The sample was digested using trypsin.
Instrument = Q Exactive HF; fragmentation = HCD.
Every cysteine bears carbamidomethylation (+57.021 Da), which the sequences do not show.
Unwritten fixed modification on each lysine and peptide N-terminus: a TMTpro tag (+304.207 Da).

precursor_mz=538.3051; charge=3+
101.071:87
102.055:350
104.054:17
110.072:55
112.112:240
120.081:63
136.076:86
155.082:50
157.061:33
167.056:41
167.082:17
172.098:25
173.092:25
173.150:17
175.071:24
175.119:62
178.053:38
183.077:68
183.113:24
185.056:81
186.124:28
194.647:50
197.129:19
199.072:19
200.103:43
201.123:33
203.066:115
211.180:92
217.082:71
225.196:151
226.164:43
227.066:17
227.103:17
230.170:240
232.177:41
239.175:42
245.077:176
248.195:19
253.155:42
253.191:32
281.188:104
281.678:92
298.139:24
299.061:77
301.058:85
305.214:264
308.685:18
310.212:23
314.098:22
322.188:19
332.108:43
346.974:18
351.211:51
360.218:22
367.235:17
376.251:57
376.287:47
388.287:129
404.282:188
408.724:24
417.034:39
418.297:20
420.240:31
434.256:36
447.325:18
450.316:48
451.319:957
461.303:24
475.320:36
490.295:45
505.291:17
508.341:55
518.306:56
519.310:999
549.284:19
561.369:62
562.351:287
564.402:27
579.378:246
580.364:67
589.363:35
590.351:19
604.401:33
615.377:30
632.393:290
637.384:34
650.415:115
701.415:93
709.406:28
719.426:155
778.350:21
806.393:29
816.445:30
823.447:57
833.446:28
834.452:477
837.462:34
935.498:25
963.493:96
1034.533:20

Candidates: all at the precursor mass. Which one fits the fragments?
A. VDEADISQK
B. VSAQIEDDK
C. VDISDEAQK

Pick C, VDISDEAQK.

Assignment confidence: near certain
Interpreted peaks:
451.32 y1
226.16 y1++
579.38 y2
650.42 y3
404.28 b1
519.31 b2
632.39 b3
719.43 b4
834.45 b5
963.49 b6
1034.53 b7
561.37 y2-H2O
562.35 y2-NH3
281.68 y2-NH3++
701.42 b4-H2O
816.45 b5-H2O
376.29 a1
604.40 a3
935.50 a6
175.07 int(SD-CO)
183.11 int(IS-H2O)
185.06 int(SD-H2O)
200.10 int(AQ)
201.12 int(IS)
203.07 int(SD)
217.08 int(DE-CO)
227.07 int(DE-H2O)
245.08 int(DE)
314.10 int(SDE-H2O)
332.11 int(SDE)
101.07 imm. Q
102.06 imm. E
305.21 tag ion